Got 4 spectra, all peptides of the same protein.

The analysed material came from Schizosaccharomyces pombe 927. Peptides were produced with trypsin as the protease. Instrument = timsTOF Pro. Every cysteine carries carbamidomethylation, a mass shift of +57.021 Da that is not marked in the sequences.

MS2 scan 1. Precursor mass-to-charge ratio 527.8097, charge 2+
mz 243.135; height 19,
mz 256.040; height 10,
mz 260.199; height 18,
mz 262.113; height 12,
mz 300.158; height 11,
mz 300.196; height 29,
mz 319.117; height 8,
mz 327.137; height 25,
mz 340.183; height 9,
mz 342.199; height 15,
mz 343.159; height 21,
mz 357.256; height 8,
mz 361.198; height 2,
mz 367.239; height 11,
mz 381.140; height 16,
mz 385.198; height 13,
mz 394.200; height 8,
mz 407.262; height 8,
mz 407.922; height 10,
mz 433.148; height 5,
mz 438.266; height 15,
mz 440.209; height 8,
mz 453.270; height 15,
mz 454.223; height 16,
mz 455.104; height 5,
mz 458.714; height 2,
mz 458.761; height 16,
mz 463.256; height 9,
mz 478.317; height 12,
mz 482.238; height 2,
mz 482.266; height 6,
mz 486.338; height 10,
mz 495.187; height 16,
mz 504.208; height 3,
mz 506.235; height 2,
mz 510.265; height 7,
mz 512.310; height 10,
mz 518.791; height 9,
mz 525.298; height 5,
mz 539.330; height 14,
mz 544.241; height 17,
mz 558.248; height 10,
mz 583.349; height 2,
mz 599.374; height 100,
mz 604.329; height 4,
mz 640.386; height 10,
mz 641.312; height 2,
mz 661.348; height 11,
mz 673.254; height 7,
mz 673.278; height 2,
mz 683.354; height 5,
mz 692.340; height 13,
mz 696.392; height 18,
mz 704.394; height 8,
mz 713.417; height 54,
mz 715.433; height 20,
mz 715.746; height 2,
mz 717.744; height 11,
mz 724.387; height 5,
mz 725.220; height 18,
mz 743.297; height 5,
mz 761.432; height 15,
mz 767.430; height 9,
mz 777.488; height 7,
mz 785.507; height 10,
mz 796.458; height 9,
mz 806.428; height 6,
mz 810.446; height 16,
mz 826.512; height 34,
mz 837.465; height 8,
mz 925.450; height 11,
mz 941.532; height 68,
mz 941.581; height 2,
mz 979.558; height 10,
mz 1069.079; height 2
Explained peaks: 260.20 y(2); 599.37 y(5); 300.20 y(5)++; 713.42 y(6); 826.51 y(7); 941.53 y(8); 342.20 b(3); 696.39 y(6)-NH3; 343.16 DLN internal; 453.27 PLEL internal
Possible identities:
1. IDLNPLELK	very strong

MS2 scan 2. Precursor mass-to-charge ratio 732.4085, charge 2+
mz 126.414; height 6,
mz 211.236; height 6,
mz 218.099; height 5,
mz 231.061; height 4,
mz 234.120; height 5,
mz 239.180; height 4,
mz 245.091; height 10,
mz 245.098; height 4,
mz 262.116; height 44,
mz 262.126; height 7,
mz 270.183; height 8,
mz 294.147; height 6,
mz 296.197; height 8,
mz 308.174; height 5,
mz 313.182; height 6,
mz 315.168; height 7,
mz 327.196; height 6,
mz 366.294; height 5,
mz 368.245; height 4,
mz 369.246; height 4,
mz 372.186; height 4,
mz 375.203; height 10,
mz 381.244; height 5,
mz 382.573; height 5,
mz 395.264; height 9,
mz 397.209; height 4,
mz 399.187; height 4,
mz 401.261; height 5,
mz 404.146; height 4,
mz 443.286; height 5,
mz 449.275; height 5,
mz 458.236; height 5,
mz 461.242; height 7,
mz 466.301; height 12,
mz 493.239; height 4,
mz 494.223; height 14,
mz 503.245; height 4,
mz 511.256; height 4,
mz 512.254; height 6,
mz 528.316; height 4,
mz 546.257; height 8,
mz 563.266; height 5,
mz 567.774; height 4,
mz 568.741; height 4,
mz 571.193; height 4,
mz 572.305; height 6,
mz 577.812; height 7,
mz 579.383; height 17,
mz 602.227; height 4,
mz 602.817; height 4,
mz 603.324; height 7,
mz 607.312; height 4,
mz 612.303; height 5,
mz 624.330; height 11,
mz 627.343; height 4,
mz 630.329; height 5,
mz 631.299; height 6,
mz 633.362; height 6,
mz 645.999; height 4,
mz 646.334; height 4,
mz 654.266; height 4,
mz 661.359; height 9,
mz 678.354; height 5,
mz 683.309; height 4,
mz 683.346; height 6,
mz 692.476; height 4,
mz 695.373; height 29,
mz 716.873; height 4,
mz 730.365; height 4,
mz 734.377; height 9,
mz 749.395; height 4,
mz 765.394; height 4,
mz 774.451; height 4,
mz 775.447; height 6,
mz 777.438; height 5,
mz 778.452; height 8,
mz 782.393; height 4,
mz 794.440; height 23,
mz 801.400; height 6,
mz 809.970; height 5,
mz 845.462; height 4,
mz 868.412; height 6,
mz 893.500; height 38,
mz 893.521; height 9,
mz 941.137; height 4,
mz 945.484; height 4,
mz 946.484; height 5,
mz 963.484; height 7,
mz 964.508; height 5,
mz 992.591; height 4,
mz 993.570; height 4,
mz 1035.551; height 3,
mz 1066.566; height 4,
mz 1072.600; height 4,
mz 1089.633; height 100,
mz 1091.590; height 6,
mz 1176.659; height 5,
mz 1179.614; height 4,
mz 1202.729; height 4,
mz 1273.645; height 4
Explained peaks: 397.21 y(3); 511.26 y(4); 624.33 y(5); 695.37 y(6); 794.44 y(7); 893.50 y(8); 992.59 y(9); 1089.63 y(10); 1202.73 y(11); 262.12 b(2); 375.20 b(3); 493.24 y(4)-H2O; 494.22 y(4)-NH3; 607.31 y(5)-NH3; 678.35 y(6)-NH3; 1072.60 y(10)-NH3; 245.09 b(2)-NH3; 234.12 a(2); 270.18 VVA internal; 296.20 PVV internal; 315.17 INS internal; 395.26 PVVV internal; 466.30 PVVVA internal; 579.38 PVVVAI internal
Possible identities:
1. FNIPVVVAINSYK	strong

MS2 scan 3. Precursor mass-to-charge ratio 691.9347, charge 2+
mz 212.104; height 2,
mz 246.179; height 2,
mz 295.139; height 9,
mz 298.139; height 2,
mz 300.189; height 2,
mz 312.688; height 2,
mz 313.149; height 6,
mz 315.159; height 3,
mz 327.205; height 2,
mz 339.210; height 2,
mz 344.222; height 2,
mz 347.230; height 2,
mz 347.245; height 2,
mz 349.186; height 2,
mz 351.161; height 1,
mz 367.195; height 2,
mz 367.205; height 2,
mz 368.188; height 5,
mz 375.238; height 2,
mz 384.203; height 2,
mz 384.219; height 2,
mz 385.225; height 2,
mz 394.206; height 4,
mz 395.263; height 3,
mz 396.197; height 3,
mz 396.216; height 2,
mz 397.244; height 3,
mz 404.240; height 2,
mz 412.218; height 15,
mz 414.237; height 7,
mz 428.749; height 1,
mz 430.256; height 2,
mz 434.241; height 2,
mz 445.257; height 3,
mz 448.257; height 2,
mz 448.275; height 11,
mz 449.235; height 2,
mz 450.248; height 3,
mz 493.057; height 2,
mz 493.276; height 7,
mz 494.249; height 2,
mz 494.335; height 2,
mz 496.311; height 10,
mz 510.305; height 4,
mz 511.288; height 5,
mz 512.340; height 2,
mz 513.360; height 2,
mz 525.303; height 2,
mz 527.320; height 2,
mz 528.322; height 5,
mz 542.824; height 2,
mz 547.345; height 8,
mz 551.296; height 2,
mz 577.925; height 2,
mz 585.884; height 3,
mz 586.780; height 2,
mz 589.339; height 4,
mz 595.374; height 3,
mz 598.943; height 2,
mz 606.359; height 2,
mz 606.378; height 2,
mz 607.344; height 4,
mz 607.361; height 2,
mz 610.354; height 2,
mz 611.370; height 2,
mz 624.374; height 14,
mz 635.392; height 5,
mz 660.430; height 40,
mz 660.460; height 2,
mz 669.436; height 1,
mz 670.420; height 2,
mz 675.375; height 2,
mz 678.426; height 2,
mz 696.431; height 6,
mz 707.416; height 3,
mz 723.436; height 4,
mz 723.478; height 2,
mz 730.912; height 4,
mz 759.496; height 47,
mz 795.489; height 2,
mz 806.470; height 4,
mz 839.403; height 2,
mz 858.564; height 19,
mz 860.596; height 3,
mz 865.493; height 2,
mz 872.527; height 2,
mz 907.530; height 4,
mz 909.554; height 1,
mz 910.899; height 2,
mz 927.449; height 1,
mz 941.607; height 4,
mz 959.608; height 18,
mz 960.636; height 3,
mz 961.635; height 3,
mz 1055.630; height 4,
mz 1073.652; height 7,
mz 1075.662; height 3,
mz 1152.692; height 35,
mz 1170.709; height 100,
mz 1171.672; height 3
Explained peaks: 246.18 y(2); 347.23 y(3); 448.28 y(4); 547.35 y(5); 660.43 y(6); 759.50 y(7); 858.56 y(8); 959.61 y(9); 1073.65 y(10); 1170.71 y(11); 635.39 y(12)++; 525.30 b(5); 624.37 b(6); 723.44 b(7); 941.61 y(9)-H2O; 1055.63 y(10)-H2O; 528.32 y(10)-H2O++; 1152.69 y(11)-H2O; 606.36 b(6)-H2O; 607.34 b(6)-NH3; 212.10 PN internal; 295.14 PNT-H2O internal; 300.19 TVV internal; 313.15 PNT internal; 412.22 VPNT internal; 414.24 NTVV internal; 511.29 PNTVV internal
Possible identities:
1. LVPNTVVLVTTVK	very strong

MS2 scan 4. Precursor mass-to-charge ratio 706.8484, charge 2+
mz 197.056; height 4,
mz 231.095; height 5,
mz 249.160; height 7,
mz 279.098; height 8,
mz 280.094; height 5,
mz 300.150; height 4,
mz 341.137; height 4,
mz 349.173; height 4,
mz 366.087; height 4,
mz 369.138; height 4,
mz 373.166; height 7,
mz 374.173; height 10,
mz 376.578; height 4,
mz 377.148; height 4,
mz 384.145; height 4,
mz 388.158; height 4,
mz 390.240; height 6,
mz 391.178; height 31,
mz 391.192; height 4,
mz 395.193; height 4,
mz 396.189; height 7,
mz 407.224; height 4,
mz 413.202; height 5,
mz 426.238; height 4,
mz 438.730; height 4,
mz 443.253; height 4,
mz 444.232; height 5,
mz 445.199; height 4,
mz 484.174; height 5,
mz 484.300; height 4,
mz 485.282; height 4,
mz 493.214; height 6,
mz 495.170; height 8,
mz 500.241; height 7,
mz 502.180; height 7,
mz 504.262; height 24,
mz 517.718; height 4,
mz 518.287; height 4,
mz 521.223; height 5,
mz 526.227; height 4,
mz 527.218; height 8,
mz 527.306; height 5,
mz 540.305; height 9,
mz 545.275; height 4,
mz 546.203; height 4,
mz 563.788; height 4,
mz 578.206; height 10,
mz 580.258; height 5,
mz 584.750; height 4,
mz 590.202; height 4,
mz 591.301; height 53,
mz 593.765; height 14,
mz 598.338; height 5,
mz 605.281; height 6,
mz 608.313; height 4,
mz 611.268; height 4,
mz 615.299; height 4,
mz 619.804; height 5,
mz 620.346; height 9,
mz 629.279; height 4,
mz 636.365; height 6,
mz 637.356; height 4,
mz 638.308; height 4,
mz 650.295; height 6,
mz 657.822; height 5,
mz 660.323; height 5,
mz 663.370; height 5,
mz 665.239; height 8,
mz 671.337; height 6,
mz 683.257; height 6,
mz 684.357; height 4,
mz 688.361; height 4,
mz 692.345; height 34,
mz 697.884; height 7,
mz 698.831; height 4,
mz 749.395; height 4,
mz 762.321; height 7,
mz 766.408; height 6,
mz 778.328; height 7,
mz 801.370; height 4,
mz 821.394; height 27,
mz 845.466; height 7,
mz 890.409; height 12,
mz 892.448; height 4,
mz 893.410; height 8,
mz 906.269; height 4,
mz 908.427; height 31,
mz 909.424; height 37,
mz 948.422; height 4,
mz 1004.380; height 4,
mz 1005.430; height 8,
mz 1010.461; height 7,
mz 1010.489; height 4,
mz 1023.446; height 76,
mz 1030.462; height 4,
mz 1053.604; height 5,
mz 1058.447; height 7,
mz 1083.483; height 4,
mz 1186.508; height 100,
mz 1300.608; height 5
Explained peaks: 391.18 y(3); 504.26 y(4); 591.30 y(5); 692.35 y(6); 821.39 y(7); 908.43 y(8); 1023.45 y(9); 1186.51 y(10); 593.77 y(10)++; 650.30 y(11)++; 390.24 b(3); 909.42 b(8); 373.17 y(3)-H2O; 890.41 y(8)-H2O; 1005.43 y(9)-H2O; 584.75 y(10)-H2O++; 279.10 YD internal; 495.17 YDSE internal
Possible identities:
1. LLYDSETSIEDK	very strong

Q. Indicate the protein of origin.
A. C-1-tetrahydrofolate synthase, mitochondrial (ade9, O43007).

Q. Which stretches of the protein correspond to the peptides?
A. IDLNPLELK (330-338), LVPNTVVLVTTVK (726-738), FNIPVVVAINSYK (784-796), LLYDSETSIEDK (852-863).

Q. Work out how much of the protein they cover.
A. In residues: 47 of 972, or 5%.